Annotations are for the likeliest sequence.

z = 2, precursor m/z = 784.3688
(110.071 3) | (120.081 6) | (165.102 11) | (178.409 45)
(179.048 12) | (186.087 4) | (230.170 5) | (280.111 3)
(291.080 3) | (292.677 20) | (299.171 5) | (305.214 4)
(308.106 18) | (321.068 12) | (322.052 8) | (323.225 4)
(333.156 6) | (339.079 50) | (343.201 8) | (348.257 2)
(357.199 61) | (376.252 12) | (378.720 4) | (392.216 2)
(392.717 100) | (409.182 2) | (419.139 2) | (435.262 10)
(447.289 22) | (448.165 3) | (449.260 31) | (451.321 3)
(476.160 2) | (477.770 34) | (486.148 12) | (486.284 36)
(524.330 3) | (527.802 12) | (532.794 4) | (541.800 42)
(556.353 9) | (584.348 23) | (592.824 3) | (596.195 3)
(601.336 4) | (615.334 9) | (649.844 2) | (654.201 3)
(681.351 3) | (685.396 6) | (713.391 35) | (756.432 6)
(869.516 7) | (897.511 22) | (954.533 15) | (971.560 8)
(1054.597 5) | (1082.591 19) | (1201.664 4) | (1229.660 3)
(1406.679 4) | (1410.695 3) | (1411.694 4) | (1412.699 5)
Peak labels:
m/z 392.717: b5²⁺
m/z 339.079: y2
m/z 541.800: b8²⁺
m/z 713.391: b4
m/z 477.770: b7²⁺
m/z 449.260: b6²⁺
m/z 584.348: b3
m/z 897.511: b6
m/z 447.289: b2
m/z 1082.591: b8
m/z 308.106: internal-FC(cam)
m/z 954.533: b7
m/z 376.252: b1
m/z 179.048: y1
m/z 321.068: y2-H2O
m/z 486.148: y3
m/z 556.353: a3
m/z 615.334: b9²⁺
m/z 869.516: a6
m/z 120.081: imm. F
m/z 333.156: internal-GQF
m/z 685.396: a4
m/z 1054.597: a8
m/z 299.171: internal-LGQ
m/z 1201.664: a9
m/z 532.794: b8-H2O²⁺
m/z 305.214: tag ion
m/z 186.087: internal-GQ
m/z 280.111: internal-FC(cam)-CO
m/z 596.195: y4-H2O
m/z 1229.660: b9
m/z 654.201: y5-NH3
m/z 110.071: imm. H
m/z 409.182: internal-AHEA
m/z 348.257: a1
Candidate sequences:
1. (tmtpro)-AAHEALGQFC(cam)C(cam): 99%
Modified residues: a TMTpro tag on the N-terminus, carbamidomethylation on C10 and carbamidomethylation on C11; Calculated monoisotopic mass: 1566.7244 Da; Intensity explained: 66%; Bonds covered: 10 of 10; Protein: Importin-4 (IPO4, Q8TEX9); Protein positions: 716-726; Species: Homo sapiens; Neutral mass: 1566.723 Da; Specificity: one end was not made by the enzyme; Residues whose order the peaks leave open: none

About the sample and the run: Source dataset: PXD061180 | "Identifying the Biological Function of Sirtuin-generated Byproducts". Species: Homo sapiens. Recorded for this sample: strain: HCT116; material: cell lysate; extract: soluble fraction after 48-58 °C heat gradient; multiplexed treatments: water control, O-acetyl-ADP-ribose, ADP-ribose, nicotinamide, NAD, AMP (1 mM each). Enzymatic digestion was performed using trypsin. Run on Orbitrap Fusion Lumos, fragmented with HCD.